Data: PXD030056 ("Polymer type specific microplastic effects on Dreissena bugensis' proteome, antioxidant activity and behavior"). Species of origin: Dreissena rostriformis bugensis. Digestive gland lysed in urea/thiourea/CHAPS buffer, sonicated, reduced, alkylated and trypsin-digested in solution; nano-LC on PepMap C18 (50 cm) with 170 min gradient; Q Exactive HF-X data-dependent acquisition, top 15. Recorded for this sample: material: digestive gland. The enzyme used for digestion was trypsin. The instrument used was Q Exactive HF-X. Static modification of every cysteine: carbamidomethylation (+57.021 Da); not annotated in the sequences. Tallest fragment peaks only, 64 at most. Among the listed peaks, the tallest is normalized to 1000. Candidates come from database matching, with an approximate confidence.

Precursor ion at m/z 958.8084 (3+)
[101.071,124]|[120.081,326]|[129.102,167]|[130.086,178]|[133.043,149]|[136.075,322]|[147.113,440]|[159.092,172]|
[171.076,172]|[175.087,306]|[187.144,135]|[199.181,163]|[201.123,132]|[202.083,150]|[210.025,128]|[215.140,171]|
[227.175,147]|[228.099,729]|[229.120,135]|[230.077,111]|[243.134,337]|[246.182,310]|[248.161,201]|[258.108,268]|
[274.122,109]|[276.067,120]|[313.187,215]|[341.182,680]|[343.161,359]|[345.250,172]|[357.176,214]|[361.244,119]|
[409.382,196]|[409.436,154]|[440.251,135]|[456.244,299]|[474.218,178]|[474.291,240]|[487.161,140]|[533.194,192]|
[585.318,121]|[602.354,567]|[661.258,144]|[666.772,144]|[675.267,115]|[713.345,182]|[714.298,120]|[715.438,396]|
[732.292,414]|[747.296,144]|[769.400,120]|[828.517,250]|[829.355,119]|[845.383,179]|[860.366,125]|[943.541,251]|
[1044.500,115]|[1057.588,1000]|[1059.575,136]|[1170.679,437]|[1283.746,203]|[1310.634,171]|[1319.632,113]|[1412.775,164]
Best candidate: NSW(+15.99)EQALCDQTLELINDLIQEVVK [likely, 70%]
Observed mass: 2873.403 Da
Labelled peaks: {"imm(Q)": 101.07, "y1-H2O": 129.10, "y1-NH3": 130.09, "imm(C(cam))": 133.04, "y1": 147.11, "imm(W)": 159.09, "internal-TL-CO": 187.14, "internal-LI-CO": 199.18, "internal-DL-CO": 201.12, "b2": 202.08, "internal-TL": 215.14, "internal-LI": 227.18, "internal-DL": 229.12, "internal-ND": 230.08, "internal-LE": 243.13, "y2": 246.18, "internal-EQ": 258.11, "internal-LC": 274.12, "internal-CD": 276.07, "internal-QAL": 313.19, "internal-IND": 343.16, "y3": 345.25, "internal-QEV": 357.18, "internal-LIND": 456.24, "y4": 474.29, "b4": 533.19, "y5-NH3": 585.32, "y5": 602.35, "b5": 661.26, "b6-H2O": 714.30, "y6": 715.44, "b6": 732.29, "y7": 828.52, "b7": 845.38, "y8": 943.54, "y9": 1057.59, "y10": 1170.68, "y11": 1283.75, "y12": 1412.78}